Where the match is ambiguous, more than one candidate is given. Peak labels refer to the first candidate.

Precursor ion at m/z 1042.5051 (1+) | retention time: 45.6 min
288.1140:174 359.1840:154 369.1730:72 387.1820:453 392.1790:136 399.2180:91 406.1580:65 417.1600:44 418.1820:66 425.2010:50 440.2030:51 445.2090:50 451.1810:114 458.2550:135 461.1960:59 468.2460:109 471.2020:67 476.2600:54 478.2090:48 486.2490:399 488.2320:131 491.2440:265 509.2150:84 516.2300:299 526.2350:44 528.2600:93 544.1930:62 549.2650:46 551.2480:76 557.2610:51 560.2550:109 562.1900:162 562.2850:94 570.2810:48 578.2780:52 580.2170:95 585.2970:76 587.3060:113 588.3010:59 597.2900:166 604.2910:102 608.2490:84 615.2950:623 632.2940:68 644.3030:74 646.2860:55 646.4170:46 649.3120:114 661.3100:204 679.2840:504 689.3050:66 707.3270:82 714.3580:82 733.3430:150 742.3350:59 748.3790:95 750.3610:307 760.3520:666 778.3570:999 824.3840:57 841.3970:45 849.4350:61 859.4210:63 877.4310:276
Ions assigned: {"y4+": 557.2610, "b3+ +SEA": 288.1140, "b4+ +V": 387.1820, "b5+ +V": 486.2490, "b6+ +E": 615.2950, "b7+ +Y": 778.3570, "b8+ +V": 877.4310, "b4-H2O+": 369.1730, "b5-H2O+": 468.2460, "b6-H2O+": 597.2900, "b7-H2O+": 760.3520, "b8-H2O+": 859.4210, "a5+": 458.2550, "a6+": 587.3060, "a7+": 750.3610, "a8+": 849.4350, "internal-VEY": 392.1790, "internal-EAVV": 399.2180, "internal-VVEY": 491.2440, "a6+ 13C": 588.3010}
Leading candidate: SEAVVEYVF - 0.99
PTMs: none
Elemental formula: C49H71N9O16
Calculated monoisotopic mass: 1041.5019 Da
Mass error: -3.9 ppm
Share of listed intensity explained: 56%
Backbone bonds with an ion: 6 of 8
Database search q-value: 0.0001
Taxon: Homo sapiens
Measured neutral mass: 1041.498 Da

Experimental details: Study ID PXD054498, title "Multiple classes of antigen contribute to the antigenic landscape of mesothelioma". The sample is from Homo sapiens. Experimental condition: material: pleural effusion cells; clinical group: epithelioid malignant pleural mesothelioma; extract: HLA class I peptides (W6/32 immunoprecipitation). No protease step here; the peptides were measured undigested. Source instrument: Bruker Daltonics timsTOF series.